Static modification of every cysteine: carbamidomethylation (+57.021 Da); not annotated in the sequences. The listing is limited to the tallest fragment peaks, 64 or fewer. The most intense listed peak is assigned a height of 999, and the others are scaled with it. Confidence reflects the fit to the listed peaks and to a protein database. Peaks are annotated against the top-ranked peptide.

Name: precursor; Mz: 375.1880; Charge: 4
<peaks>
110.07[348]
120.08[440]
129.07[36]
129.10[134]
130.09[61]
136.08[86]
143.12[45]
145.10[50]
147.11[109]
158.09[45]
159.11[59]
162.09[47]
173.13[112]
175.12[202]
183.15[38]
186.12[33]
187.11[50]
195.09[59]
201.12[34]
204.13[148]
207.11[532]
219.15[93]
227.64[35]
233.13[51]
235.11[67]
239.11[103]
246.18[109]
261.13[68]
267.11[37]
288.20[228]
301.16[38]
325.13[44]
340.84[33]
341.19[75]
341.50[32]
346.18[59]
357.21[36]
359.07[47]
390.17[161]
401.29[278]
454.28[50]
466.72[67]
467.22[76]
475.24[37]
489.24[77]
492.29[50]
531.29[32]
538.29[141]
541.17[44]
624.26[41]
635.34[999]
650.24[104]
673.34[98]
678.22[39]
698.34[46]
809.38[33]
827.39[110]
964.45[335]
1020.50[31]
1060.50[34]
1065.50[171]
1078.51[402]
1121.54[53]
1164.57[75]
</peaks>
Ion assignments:
147.11: y1+ +K
204.13: y2+ +G
341.19: y3+ +H
454.28: y4+ +L
227.64: y4++
698.34: y6+ +ED
827.39: y7+ +E
964.45: y8+ +H
1065.50: y9+ +T
1164.57: y10+ +V
187.11: b2+ +VS
129.10: y1-H2O+
130.09: y1-NH3+
186.12: y2-H2O+
809.38: y7-H2O+
159.11: a2+
110.07: imm(H)
120.08: imm(F)
Matches: {"VSFVTHEEDLHGK": "near certain, 99%"}
Mods: none | Calculated monoisotopic mass: 1496.7260 Da | Bond coverage: 10 of 12 | Neutral mass: 1496.723 Da | Residues the ladder does not order: V1-S2, E8-D9

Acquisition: Sample origin: Sordaria macrospora. Protein digestion was performed with trypsin. These spectra were measured on Q Exactive HF. The peak lists were processed by MaxQuant, which moves fragments of known charge to their 1+ m/z.